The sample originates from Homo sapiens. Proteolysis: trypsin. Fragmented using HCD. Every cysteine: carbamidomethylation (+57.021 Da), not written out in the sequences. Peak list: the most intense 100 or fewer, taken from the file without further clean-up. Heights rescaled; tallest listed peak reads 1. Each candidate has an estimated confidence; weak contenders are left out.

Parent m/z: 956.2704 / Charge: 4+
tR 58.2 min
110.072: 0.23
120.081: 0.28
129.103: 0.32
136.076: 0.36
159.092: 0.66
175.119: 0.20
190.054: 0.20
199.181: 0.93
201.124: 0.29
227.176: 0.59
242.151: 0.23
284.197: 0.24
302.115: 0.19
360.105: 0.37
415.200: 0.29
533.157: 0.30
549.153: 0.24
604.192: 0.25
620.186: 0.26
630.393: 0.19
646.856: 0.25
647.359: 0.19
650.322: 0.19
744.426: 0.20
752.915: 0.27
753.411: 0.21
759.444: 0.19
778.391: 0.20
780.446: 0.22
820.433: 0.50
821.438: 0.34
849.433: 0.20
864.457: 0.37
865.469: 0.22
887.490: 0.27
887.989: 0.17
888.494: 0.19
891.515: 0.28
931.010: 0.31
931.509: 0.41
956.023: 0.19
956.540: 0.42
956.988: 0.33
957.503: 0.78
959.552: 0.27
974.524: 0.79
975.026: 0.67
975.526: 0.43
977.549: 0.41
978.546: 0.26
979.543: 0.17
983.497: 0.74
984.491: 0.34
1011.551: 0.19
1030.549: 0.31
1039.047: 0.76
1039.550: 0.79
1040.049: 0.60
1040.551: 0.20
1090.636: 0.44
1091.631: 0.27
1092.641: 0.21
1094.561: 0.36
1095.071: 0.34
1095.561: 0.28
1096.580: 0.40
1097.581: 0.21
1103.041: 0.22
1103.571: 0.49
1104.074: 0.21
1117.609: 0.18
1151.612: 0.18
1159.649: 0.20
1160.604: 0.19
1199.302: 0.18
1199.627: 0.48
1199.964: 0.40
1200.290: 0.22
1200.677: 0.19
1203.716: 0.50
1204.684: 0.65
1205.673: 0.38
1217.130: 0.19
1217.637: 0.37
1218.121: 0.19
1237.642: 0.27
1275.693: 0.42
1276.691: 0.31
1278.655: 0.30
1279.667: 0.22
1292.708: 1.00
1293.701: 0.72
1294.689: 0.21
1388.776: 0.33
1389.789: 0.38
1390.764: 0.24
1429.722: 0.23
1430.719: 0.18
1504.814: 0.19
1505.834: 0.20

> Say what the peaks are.
y6 at 630.39, y7 +E at 759.44, y9 +SL at 959.55, y11 +SA at 1117.61, y13 +AS at 1275.69, y14 +L at 1388.78, y15++ +V at 744.43, y18++ +SQA at 887.49, y19++ +S at 931.01, y20++ +S at 974.52, y21++ +E at 1039.05, y24++ +DLQ at 1217.13, y34+++ at 1199.30, b2 +II at 227.18, b8 at 864.46, b9 +I at 977.55, b10 +L at 1090.64, b11 +L at 1203.72, b12 +W at 1389.79, b13 +D at 1504.81, b13++ at 752.92, b22++ at 1217.64, y1-H2O at 129.10, y22-NH3++ at 1094.56, a2 at 199.18, internal IS at 201.12, internal LQ at 242.15, internal AVL at 284.20, internal WD at 302.12, internal LWD at 415.20, H immonium at 110.07, W immonium at 159.09, b13++ iso1 at 753.41, y18++ iso1 at 887.99, y18++ iso2 at 888.49, y19++ iso1 at 931.51, y20++ iso1 at 975.03, y20++ iso2 at 975.53, b9 iso1 at 978.55, b9 iso2 at 979.54, y21++ iso1 at 1039.55, y21++ iso2 at 1040.05, y21++ iso3 at 1040.55, b10 iso1 at 1091.63, b10 iso2 at 1092.64, y22-NH3++ iso1 at 1095.07, y34+++ iso1 at 1199.63, y34+++ iso2 at 1199.96, y34+++ iso3 at 1200.29, y13 iso1 at 1276.69

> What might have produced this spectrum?
  IISLADNHILLWDLQESSSQAVLASSASLEGKGQLK: 90%

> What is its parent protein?
EARP and GARP complex-interacting protein 1 (EIPR1, Q53HC9), residues 151 to 186.

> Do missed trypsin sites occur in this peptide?
Yes, 1; the enzyme did not cut after K32.

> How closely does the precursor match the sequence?
The error is +8.2 ppm relative to the theoretical m/z of 956.2625.

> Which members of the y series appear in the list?
y6, y7, y9, y11, y13, y14, y15, y18, y19, y20, y21, y24 and y34.